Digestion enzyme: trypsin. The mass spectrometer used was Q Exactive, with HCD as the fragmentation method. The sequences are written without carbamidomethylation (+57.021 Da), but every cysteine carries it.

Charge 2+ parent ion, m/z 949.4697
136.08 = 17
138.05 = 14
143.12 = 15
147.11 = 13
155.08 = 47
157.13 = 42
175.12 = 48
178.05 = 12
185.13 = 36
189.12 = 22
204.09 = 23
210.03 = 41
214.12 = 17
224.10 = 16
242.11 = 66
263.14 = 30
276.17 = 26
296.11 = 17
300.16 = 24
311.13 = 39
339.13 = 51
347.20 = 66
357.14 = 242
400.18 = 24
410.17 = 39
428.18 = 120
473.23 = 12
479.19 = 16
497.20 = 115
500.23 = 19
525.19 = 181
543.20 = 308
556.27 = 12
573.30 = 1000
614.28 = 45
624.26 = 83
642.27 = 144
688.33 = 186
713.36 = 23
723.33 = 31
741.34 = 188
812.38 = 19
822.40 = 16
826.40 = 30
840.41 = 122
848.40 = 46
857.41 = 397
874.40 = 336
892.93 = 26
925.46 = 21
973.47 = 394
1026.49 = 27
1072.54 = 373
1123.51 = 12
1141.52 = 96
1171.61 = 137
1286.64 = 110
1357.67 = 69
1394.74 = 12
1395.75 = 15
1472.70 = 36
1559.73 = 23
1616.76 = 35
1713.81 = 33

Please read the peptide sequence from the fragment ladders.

The precursor is at m/z 949.4697, its charge is 2+, and its neutral mass is 1896.925 Da.

y-ion ladder, read starting at the C-terminus, from H2O plus a proton (19.018):
y1 175.12: +156.10 = R
y2 276.17: +101.05 = T
y3 347.20: +71.03 = A
y5 573.30: +226.10 = a gap (could be E + P, in either order)
y6 688.33: +115.03 = D
y7 874.40: +186.07 = W
y8 973.47: +99.07 = V
y9 1072.54: +99.07 = V
y10 1171.61: +99.07 = V
y11 1286.64: +115.03 = D
y12 1357.67: +71.03 = A
y13 1472.70: +115.03 = D
y14 1559.73: +87.03 = S
y15 1616.76: +57.03 = G
y16 1713.81: +97.05 = P
Gap from the last y ion to MH+: 184.12 = a gap (could be A + L/I, in either order)

b series, N-terminal end first, starting from the mass of a proton (1.007):
b2 185.13: +184.12 = a gap (could be A + L/I, in either order)
b ion 826.40: +641.27 = unidentified residues
b ion 925.46: +99.06 = V

Putting the steps together: <184.12>PGSDADVVVWD<226.10>ATR. This is not a full sequence.

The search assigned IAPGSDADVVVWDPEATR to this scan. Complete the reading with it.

184.12: IA, 184.121 by calculation
226.10: PE, 226.095 by calculation
Calculated mass 1896.922 Da; observed 1896.925 Da.

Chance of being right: 99%
Fragment matches: y1 +R (175.12) | y2 +T (276.17) | y3 +A (347.20) | y5 +PE (573.30) | y6 +D (688.33) | y7 +W (874.40) | y8 +V (973.47) | y9 +V (1072.54) | y10 +V (1171.61) | y11 +D (1286.64) | y12 +A (1357.67) | y13 +D (1472.70) | y14 +S (1559.73) | y15 +G (1616.76) | y16 +P (1713.81) | y16^2+ (857.41) | y17^2+ +A (892.93) | b2 +IA (185.13) | b9 (826.40) | b10 +V (925.46) | y5-NH3 (556.27) | y16-H2O^2+ (848.40) | a2 (157.13) | PG internal (155.08) | PGS-H2O internal (224.10) | PGS internal (242.11) | PGSD internal (357.14) | PGSDA internal (428.18) | PGSDAD internal (543.20)